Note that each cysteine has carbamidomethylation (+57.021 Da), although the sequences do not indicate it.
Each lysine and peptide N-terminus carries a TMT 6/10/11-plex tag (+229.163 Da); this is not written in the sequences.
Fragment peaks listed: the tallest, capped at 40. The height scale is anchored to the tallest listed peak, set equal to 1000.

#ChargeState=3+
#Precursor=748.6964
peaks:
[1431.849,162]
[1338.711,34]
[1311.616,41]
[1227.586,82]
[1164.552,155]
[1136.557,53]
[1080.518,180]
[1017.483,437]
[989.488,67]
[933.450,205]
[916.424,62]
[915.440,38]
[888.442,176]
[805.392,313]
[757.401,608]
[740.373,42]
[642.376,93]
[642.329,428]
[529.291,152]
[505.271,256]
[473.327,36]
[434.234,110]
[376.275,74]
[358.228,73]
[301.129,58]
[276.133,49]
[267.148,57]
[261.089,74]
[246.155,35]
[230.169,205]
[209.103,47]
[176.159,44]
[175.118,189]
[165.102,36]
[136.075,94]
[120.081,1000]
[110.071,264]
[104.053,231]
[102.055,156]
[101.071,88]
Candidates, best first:
* QGNLDMEFFQYHASTAR, probability 99%
Modified residues: only the fixed ones | Formula: C96[13C]4H147N26[15N]O30S | Calculated monoisotopic mass: 2243.0632 Da | Error: +1.8 ppm | Explained intensity: 94% | Bonds covered: 14 of 16 | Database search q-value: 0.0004 | Measured neutral mass: 2243.067 Da
Matched peaks:
immonium Q: 101.07
immonium E: 102.06
immonium M: 104.05
immonium H: 110.07
immonium F: 120.08
immonium Y: 136.08
y(3)-H2O++: 165.10
y(1): 175.12
internal HA: 209.10
whole tag: 230.17
y(2): 246.16
internal ME: 261.09
internal FQ: 276.13
internal YH: 301.13
b(1): 358.23
y(4): 434.23
y(5): 505.27
b(3): 529.29
y(6): 642.33
b(4): 642.38
b(5)-NH3: 740.37
b(5): 757.40
y(7): 805.39
b(6): 888.44
y(8)-H2O: 915.44
y(8)-NH3: 916.42
y(8): 933.45
a(7): 989.49
b(7): 1017.48
y(9): 1080.52
a(8): 1136.56
b(8): 1164.55
y(10): 1227.59
b(9): 1311.62

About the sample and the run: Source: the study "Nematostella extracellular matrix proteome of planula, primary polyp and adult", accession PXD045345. Species of origin: Nematostella vectensis. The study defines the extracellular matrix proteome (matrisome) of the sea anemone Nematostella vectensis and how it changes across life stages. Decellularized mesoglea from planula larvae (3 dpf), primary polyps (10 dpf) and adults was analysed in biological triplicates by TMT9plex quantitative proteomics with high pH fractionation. Experimental condition: material: decellularized mesoglea (extracellular matrix). Protein cleavage by trypsin. Source instrument: Q Exactive.